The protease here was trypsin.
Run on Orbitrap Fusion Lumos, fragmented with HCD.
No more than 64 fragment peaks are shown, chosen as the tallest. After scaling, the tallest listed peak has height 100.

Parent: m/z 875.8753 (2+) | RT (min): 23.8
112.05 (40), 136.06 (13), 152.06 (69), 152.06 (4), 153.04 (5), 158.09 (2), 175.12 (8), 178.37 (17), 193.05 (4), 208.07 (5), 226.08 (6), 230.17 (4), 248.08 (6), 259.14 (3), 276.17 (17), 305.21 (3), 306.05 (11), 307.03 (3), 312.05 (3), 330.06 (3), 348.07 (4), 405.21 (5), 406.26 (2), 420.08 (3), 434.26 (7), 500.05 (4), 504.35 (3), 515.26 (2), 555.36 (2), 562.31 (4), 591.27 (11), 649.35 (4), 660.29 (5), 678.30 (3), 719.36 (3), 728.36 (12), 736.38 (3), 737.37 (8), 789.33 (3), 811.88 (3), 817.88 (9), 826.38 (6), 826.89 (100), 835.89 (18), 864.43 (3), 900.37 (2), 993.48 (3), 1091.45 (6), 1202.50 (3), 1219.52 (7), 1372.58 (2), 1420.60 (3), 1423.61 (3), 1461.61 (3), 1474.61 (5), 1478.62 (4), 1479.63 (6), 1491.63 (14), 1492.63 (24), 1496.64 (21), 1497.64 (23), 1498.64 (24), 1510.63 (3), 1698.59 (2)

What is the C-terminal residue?
The residue is arginine (R).

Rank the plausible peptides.
[TMTpro]-EQSSQES[Phospho]GEETR
Est. probability: 99%

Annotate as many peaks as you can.
175.12 -> y1, 276.17 -> y2, 405.21 -> y3, 591.27 -> y5, 434.26 -> b1, 562.31 -> b2, 649.35 -> b3, 736.38 -> b4, 864.43 -> b5, 993.48 -> b6, 158.09 -> y1-NH3, 259.14 -> y2-NH3, 660.29 -> y6-H3PO4, 789.33 -> y7-H3PO4, 1091.45 -> y10-H3PO4, 1219.52 -> y11-H3PO4, 719.36 -> b4-NH3, 406.26 -> a1, 826.89 -> prec-H3PO4++, 305.21 -> tag ion